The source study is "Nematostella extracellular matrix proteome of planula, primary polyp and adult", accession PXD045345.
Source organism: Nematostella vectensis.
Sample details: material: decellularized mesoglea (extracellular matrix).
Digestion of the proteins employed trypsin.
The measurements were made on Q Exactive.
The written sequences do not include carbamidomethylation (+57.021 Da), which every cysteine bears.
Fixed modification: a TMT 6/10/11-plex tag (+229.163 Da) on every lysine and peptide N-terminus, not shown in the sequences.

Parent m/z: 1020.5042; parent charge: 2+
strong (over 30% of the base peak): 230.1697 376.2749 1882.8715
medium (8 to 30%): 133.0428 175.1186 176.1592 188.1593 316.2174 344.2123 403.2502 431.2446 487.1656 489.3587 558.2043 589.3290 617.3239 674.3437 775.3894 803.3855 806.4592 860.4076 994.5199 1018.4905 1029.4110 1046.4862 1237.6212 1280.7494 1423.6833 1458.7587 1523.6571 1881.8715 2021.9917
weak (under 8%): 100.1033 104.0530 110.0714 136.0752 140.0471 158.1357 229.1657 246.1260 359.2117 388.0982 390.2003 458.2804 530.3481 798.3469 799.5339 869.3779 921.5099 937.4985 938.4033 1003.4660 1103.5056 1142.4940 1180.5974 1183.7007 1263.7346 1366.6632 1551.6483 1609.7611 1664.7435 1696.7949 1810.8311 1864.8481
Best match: NSWGEGWGMN(-nh3)GYIK (moderate, 70%)
Precursor neutral mass: 2038.994 Da
Peak identities: 104.05 (M immonium) | 136.08 (Y immonium) | 230.17 (tag ion) | 316.22 (a1) | 344.21 (b1) | 376.27 (y1) | 403.25 (a2) | 431.24 (b2) | 489.36 (y2) | 589.33 (a3) | 617.32 (b3) | 674.34 (b4) | 775.39 (a5) | 803.39 (b5) | 806.46 (y5) | 860.41 (b6) | 937.50 (y6) | 994.52 (y7) | 1018.49 (a7) | 1046.49 (b7) | 1103.51 (b8) | 1180.60 (y8) | 1237.62 (y9) | 1366.66 (y10) | 1423.68 (y11) | 1523.66 (a12) | 1551.65 (b12) | 1609.76 (y12) | 1664.74 (b13) | 1696.79 (y13)